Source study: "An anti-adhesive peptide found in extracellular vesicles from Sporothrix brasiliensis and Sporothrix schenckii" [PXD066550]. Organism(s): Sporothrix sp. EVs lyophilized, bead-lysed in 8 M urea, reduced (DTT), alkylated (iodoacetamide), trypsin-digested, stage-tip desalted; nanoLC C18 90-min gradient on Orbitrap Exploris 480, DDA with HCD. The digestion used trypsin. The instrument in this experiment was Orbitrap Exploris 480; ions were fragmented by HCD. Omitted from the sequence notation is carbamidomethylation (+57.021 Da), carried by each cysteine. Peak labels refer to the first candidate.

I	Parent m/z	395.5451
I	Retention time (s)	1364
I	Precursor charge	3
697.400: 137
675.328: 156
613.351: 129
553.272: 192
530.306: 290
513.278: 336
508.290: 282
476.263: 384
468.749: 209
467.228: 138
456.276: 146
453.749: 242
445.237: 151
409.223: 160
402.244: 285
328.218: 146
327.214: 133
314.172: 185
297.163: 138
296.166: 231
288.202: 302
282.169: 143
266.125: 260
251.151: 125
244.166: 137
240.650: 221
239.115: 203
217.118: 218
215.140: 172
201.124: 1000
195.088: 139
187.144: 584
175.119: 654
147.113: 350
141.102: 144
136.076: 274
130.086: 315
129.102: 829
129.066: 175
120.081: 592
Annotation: 175.119 (y(1)), 187.144 (a(2)), 215.140 (b(2)), 288.202 (y(2)), 402.244 (y(3)), 409.223 (b(4)), 508.290 (b(5)), 513.278 (y(4)-NH3), 530.306 (y(4))
Peptide: TLHGVM(+15.99)QNIR
Conf.: 99%
Formula: C49H85N17O15S
Calculated monoisotopic mass: 1183.6132 Da
Cleavages seen: 7 of 9
Observed mass: 1183.613 Da
Residues the ladder does not order: T1-L2, H3-G4